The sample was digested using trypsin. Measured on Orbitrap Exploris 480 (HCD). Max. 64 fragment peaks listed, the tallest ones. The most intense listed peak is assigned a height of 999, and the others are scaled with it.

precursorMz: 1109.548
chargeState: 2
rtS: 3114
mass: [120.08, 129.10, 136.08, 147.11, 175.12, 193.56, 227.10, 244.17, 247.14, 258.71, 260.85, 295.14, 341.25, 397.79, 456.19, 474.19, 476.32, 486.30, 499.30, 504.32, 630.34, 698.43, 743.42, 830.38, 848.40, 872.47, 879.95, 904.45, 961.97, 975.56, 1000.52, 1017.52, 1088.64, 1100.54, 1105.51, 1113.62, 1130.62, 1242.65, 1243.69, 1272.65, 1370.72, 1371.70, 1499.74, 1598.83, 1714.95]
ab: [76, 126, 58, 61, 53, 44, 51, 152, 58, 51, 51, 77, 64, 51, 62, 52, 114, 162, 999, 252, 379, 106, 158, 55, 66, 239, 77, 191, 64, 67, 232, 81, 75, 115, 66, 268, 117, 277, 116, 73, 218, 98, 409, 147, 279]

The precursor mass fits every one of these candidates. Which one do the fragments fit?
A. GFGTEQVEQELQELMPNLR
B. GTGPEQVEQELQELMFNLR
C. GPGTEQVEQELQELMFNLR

Selected: A, GFGTEQVEQELQELMPNLR. Matched b and y ion counts: 12 for A, 1 for B and 1 for C.

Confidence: 0.99
Marked peaks:
mz,ion
120.08,immonium F
175.12,y1
474.19,b5-H2O
499.30,y4
630.34,y5
743.42,y6
830.38,b8-H2O
848.40,b8
872.47,y7
1000.52,y8
1100.54,precursor-H2O^2
1113.62,y9
1242.65,y10
1370.72,y11
1499.74,y12
1598.83,y13